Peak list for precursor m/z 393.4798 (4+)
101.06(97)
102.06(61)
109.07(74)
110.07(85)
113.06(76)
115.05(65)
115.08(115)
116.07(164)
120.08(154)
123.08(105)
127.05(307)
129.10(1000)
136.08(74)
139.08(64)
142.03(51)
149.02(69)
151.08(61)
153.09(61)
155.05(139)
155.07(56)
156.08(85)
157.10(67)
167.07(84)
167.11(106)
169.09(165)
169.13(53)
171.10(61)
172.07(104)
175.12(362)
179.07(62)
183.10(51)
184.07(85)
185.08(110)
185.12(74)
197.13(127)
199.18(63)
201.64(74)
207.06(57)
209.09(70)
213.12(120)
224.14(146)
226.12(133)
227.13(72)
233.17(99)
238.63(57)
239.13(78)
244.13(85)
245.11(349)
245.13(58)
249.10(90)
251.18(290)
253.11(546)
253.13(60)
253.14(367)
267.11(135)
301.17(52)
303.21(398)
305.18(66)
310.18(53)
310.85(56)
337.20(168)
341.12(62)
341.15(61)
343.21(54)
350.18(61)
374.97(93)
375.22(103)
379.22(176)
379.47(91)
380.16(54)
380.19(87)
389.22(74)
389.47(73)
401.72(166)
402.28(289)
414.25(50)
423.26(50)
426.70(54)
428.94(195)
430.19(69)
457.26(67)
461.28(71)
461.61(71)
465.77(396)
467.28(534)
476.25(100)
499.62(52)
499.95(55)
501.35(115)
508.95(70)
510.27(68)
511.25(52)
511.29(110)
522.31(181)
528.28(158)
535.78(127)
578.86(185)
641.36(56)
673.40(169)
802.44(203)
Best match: GNDKLIKEGDVVKR (high)
Calculated mass: 1569.8839 Da
Order not fixed by the main ion series: G9-D10
Peak labels: Imm-E (102.06), b2-NH3 (155.05), b2 (172.07), y1 (175.12), y3 2+ (201.64), y4 2+ (251.18), y2 (303.21), y8 3+ (310.85), y6 2+ (337.20), y13 4+ (379.22), y13 4+ isotope (379.47), prec-NH3 4+ (389.22), prec-NH3 4+ isotope (389.47), y7 2+ (401.72), y3 (402.28), y11 3+ (428.94), KEGD internal (430.19), y8-NH3 2+ (457.26), y8 2+ (465.77), y12 3+ (467.28), y4 (501.35), b5-H2O (510.27), b5-NH3 (511.25), y9 2+ (522.31), b5 (528.28), b10 2+ (535.78), y10 2+ (578.86), b6 (641.36), y6 (673.40), y7 (802.44)

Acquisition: This one is from Mus musculus. Peptidome map of seven metabolically active mouse tissues (liver, muscle, ileum, brain, pancreas, epididymal and subcutaneous fat) from four diabetes-research mouse groups: leptin receptor-deficient db/db versus db/+ on C57BL/KS, and C57BL/6J on low-fat versus high-fat diet, with 12 animals per group. The data were used to train a machine learning model that ranks candidate bioactive peptides, some of which were then tested for function. Recorded for this sample: material: brain; strain: C57BL/KS; genotype: Lepr db/+; health: lean control; time: age 15 weeks. The peptides were measured without protease digestion. Fragmentation method: HCD.